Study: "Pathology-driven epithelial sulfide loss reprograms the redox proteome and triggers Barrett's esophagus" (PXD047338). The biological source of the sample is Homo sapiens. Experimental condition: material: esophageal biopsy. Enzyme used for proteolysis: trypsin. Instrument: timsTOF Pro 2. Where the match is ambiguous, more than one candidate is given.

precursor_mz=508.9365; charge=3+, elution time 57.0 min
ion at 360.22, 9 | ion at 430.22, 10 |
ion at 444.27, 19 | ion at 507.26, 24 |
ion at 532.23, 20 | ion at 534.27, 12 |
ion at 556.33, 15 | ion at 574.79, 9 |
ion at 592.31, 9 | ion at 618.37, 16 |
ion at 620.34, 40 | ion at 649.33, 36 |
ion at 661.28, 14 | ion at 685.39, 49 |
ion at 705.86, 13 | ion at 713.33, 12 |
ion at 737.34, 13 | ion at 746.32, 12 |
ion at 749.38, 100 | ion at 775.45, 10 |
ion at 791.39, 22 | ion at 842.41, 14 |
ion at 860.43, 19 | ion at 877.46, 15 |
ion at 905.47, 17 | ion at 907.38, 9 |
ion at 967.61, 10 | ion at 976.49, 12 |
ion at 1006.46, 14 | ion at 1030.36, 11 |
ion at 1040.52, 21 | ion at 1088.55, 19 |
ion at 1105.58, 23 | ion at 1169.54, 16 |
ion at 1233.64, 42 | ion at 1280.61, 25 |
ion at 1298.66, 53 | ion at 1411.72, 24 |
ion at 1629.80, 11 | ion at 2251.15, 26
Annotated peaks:
ion	m/z
y3+ +NVK	360.22
y4+ +M[Oxidation]	507.26
y5+ +L	620.34
y6+ +E	749.38
y8+ +YQ	1040.52
y9+ +E	1169.54
y10++ +K	649.33
y11++ +L	705.86
b6+	775.45
y6-CH4SO+	685.39
y7-NH3+	860.43
y7-H2O++	430.22
y10-CH4SO+	1233.64
y10-NH3+	1280.61
Best hit: LLKEYQELM[Oxidation]NVK selected as M+1 (0.45); alternatively none of these (0.55)
Precursor neutral mass: 1523.788 Da (M+1 peak)